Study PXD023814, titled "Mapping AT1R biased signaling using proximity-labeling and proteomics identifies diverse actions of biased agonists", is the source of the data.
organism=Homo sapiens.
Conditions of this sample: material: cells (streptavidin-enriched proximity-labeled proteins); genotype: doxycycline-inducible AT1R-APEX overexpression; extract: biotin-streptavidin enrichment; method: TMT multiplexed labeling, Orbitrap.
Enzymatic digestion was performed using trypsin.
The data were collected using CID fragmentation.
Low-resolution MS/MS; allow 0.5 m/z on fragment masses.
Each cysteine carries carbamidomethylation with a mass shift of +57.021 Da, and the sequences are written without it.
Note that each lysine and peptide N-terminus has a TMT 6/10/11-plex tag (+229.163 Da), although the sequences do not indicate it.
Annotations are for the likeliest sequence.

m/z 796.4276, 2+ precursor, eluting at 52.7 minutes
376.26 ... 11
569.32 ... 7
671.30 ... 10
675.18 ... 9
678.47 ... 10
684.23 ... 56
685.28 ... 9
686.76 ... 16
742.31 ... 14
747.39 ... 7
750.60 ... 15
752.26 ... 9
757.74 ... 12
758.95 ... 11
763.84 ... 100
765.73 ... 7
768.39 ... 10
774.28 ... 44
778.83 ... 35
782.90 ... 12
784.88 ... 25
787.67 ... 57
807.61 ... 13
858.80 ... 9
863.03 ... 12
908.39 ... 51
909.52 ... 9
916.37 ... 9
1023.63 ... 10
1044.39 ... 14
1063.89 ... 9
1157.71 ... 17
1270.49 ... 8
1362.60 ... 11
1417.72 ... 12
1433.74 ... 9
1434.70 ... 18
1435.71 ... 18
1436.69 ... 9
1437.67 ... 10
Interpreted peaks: 807.61 -> y6; 908.39 -> y7; 1023.63 -> y8; 569.32 -> b3; 684.23 -> b4; 916.37 -> b6; 1044.39 -> b7; 1157.71 -> b8; 1270.49 -> b9; 1417.72 -> b10; 768.39 -> b5-17; 787.67 -> precursor-18^2; 685.28 -> b4 13C; 909.52 -> y7 13C
Top hit: PNQDTMQILFR
Posterior probability: 99%
Molecular formula: C67[13C]4H115N18[15N]O20S; Matched intensity: 38%; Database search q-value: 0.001; Taxon: Homo sapiens; Measured neutral mass: 1590.841 Da